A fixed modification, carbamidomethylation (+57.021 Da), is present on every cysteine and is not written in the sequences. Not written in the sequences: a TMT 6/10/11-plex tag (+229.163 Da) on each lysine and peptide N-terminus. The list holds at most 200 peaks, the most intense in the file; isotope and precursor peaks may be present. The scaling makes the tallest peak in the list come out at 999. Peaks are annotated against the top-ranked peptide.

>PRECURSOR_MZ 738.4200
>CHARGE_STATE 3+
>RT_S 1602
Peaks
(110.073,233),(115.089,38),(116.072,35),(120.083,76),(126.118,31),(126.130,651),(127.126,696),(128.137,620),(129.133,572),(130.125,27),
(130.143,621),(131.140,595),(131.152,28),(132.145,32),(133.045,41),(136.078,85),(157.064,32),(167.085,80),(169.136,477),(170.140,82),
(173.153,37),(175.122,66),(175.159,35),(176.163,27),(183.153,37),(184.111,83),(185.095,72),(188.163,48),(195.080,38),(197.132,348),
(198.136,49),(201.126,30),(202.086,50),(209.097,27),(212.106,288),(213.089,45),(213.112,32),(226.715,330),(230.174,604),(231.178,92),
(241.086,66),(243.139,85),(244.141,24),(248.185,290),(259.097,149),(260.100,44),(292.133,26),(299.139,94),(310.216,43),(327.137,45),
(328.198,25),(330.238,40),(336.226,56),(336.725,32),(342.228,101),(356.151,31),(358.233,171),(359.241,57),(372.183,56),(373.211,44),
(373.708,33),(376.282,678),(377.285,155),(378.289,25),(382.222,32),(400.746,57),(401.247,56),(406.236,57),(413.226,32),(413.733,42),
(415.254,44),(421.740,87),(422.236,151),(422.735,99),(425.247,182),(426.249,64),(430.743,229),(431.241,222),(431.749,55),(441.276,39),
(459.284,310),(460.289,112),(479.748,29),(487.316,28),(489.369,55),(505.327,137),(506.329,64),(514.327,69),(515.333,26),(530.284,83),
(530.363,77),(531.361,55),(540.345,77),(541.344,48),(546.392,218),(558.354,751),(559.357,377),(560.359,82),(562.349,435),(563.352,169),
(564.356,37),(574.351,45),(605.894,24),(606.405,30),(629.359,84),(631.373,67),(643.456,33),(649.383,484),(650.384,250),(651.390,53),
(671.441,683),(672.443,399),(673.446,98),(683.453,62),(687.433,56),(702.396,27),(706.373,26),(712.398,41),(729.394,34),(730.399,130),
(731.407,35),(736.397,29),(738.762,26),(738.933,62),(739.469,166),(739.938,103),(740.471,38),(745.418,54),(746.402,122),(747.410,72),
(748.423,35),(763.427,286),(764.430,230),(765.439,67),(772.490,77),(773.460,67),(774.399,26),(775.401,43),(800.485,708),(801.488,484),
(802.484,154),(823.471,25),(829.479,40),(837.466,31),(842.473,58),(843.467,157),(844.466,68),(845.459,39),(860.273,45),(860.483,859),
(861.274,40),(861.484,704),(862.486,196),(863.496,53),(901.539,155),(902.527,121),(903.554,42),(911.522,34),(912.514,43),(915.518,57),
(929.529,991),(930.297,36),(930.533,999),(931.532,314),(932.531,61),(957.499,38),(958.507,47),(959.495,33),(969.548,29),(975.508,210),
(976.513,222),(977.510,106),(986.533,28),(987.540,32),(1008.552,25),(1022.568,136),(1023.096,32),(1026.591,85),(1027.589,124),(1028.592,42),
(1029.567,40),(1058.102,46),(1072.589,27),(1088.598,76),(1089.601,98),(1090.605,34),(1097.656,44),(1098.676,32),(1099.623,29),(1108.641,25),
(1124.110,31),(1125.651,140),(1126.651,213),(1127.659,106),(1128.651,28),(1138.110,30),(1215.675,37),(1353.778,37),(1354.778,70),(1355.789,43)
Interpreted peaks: 930.533 = b6 iso1, 929.529 = b6, 860.483 = y6, 558.354 = b3, 800.485 = b5, 861.484 = y6 iso1, 127.126 = reporter ion, 671.441 = b4, 376.282 = y1, 126.130 = reporter ion, 130.143 = reporter ion, 128.137 = reporter ion, 230.174 = intact tag, 131.140 = reporter ion, 129.133 = reporter ion, 649.383 = y4, 801.488 = b5 iso1, 169.136 = int(PV-CO), 562.349 = y3, 672.443 = b4 iso1, 559.357 = b3 iso1, 197.132 = int(PV), 931.532 = b6 iso2, 459.284 = b2, 212.106 = int(PN), 763.427 = y5, 650.384 = y4 iso1, 764.430 = y5 iso1, 430.743 = y6²⁺, 431.241 = y6²⁺ iso1, 976.513 = y7 iso1, 975.508 = y7, 862.486 = y6 iso2, 425.247 = int(PVID), 358.233 = b1, 563.352 = y3 iso1, 377.285 = y1 iso1, 901.539 = a6, 802.484 = b5 iso2, 422.236 = y6-NH3²⁺, 259.097 = int(EE), 1125.651 = b8, 505.327 = y2, 746.402 = y5-NH3, 902.527 = a6 iso1, 460.289 = b2 iso1, 977.510 = y7 iso2, 422.735 = y6-NH3²⁺ iso1, 673.446 = b4 iso2, 1089.601 = y8 iso1, 299.139 = int(PNS), 231.178 = intact tag iso1, 421.740 = y6-H2O²⁺, 243.139 = int(IE), 1026.591 = b7, 184.111 = int(PN-CO), 170.140 = int(PV-CO) iso1, 560.359 = b3 iso2, 772.490 = a5, 530.363 = a3, 540.345 = b3-H2O, 1088.598 = y8, 747.410 = y5-NH3 iso1, 185.095 = int(DP-CO), 765.439 = y5 iso2, 631.373 = y4-H2O, 241.086 = int(EE-H2O), 506.329 = y2 iso1, 426.249 = int(PVID) iso1, 932.531 = b6 iso3, 842.473 = y6-H2O, 359.241 = b1 iso1, 372.183 = int(IEE), 531.361 = a3 iso1, 431.749 = y6²⁺ iso2, 745.418 = y5-H2O, 651.390 = y4 iso2, 863.496 = y6 iso3, 202.086 = int(NS), 198.136 = int(PV) iso1, 541.344 = b3-H2O iso1, 213.089 = int(DP), 327.137 = int(DPN), 260.100 = int(EE) iso1, 373.211 = y5-H2O²⁺, 1097.656 = a8, 310.216 = int(PVI), 330.238 = a1, 441.276 = b2-H2O, 957.499 = y7-H2O, 564.356 = y3 iso2, 1353.778 = b10, 748.423 = y5-NH3 iso2, 1090.605 = y8 iso2, 911.522 = b6-H2O, 373.708 = y5-H2O²⁺ iso1, 132.145 = reporter ion iso1, 213.112 = int(PN) iso1, 1098.676 = a8 iso1, 126.118 = reporter ion, 356.151 = int(EEP), 201.126 = int(TV), 479.748 = y7-NH3²⁺, 487.316 = y2-H2O, 131.152 = reporter ion, 378.289 = y1 iso2, 244.141 = int(IE) iso1
Best candidate: QTVIEEPVIDPNSGEK - 0.99
Mods: only the fixed ones | Calculated monoisotopic mass: 2212.1993 Da | Precursor mass error: +17.6 ppm | Explained intensity: 79% | Bonds covered: 15 of 15 | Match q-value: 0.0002 | Order not fixed by the main ion series: none

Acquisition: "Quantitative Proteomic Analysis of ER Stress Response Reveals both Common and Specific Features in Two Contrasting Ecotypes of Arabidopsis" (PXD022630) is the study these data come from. Sample source (organism): Arabidopsis thaliana. Sample details: material: whole seedlings. The peptides result from digestion with trypsin. MS2 spectra: HCD, acquired on Q Exactive.